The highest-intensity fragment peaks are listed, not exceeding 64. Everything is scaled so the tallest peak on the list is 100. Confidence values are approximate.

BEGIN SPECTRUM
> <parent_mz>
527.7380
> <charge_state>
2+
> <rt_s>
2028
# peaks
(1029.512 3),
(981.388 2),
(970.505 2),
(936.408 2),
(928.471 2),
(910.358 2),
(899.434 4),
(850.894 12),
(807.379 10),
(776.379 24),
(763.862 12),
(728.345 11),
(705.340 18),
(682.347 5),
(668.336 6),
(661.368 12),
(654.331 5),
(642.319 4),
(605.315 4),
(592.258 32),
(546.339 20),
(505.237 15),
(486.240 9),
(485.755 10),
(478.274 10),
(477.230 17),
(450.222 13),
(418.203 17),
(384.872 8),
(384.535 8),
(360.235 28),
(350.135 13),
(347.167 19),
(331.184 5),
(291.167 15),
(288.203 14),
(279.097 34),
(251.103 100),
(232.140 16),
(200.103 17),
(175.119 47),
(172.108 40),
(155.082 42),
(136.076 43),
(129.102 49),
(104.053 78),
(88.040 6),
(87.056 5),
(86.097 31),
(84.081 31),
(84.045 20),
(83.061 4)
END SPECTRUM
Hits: {"DYALDGESGK": "confident"}
Modified residues: none; Precursor error: -0.0 ppm; Intensity explained: 45%; Bond coverage: 5 of 9; Protein match: Signal recognition particle subunit SRP68 (Srp68, Q8BMA6); Observed mass: 1053.461 Da
Peak identities:
291.167: y3
477.230: y5
592.258: y6
705.340: y7
776.379: y8
279.097: b2
350.135: b3
129.102: y1-H2O
88.040: a1
251.103: a2
84.045: imm(E-H2O)
84.081: imm(K-NH3)
86.097: imm(L/I)
136.076: imm(Y)

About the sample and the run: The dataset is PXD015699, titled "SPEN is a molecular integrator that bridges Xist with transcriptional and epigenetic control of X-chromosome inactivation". The sample was prepared from Mus musculus. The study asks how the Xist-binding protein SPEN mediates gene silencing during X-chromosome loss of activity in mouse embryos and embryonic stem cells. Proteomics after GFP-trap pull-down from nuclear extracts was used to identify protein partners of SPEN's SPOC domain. Conditions of this sample: material: nuclear extract; extract: GFP-trap immunoprecipitate. Enzyme: trypsin. Recorded with HCD fragmentation (instrument: Q Exactive HF-X).